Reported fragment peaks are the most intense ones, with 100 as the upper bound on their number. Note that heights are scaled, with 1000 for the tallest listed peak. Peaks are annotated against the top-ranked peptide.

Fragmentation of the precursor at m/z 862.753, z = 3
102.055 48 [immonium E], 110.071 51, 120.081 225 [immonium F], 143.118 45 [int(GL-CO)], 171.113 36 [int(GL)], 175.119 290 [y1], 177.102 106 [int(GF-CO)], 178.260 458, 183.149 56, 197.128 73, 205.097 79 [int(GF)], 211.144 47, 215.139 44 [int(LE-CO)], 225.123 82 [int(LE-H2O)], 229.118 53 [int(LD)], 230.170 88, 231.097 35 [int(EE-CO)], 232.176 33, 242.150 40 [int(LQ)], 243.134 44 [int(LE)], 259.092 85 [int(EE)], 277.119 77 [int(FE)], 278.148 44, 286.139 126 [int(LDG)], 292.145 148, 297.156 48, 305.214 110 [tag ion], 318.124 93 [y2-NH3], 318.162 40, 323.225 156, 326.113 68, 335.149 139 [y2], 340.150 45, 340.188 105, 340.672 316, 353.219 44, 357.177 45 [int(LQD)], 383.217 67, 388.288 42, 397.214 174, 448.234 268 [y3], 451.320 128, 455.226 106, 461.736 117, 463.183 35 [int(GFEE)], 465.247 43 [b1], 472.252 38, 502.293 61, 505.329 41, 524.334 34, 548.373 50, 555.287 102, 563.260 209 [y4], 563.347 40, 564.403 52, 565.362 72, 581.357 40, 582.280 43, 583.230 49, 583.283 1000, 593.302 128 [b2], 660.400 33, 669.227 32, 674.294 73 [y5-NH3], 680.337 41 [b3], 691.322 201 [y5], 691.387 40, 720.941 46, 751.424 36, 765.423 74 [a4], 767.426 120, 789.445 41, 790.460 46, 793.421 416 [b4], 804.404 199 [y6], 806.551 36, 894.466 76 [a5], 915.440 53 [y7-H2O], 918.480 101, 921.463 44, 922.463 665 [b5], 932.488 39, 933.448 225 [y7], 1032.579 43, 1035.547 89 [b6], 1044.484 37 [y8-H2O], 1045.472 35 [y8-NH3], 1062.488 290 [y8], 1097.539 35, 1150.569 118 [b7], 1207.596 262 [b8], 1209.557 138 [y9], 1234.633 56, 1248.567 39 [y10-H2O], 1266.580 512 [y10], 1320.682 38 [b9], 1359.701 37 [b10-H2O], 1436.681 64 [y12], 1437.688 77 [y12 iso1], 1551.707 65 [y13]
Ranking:
* [TMTpro]-C[Carbamidomethyl]QSLELDGLGFEELQDLC[Carbamidomethyl]R (0.75)

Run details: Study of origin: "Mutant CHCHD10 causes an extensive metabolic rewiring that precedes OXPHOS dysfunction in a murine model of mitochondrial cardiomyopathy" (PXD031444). The material is from Mus musculus. Conditions of this sample: material: heart. For digestion, trypsin was used. Spectra were recorded on Orbitrap Fusion Lumos using HCD fragmentation.